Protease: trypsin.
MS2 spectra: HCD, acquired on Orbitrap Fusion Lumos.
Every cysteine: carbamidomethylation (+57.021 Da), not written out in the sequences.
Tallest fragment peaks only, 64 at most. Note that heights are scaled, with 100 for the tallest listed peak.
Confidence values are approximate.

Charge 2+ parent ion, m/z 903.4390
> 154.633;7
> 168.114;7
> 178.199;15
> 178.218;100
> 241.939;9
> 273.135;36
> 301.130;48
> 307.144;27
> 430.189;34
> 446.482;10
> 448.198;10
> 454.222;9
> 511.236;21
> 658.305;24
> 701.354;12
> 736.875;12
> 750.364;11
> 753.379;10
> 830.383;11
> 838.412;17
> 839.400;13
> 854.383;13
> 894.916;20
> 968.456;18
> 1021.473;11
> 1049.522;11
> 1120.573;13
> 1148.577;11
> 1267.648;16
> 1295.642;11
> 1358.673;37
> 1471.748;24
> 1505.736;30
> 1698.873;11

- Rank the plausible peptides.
  HYFPRHPNVFGFCK
Estimated confidence: very strong, 99%

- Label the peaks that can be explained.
  b2 (301.130); y11 (1358.673); a2 (273.135); b3-H2O (430.189); y12 (1505.736); y2 (307.144); y5 (658.305); y4 (511.236); p-NH3^2 (894.916); y8 (968.456); b6 (838.412); a10 (1267.648); a9 (1120.573); y7-NH3 (854.383); b5 (701.354); b8 (1049.522); b10 (1295.642); b9 (1148.577); b13^2 (830.383); b12^2 (750.364); y12^2 (753.379); b3 (448.198)

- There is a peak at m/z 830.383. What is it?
  m/z 830.383 is labelled b13^2, which refers to the first 13 residues (HYFPRHPNVFGFC), charge 2+.

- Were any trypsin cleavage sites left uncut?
  Count: 1. Location: after R5.

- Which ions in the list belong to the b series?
  b2, b3, b5, b6, b8, b9, b10, b12 and b13.

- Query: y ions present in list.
  y2, y4, y5, y8, y11 and y12.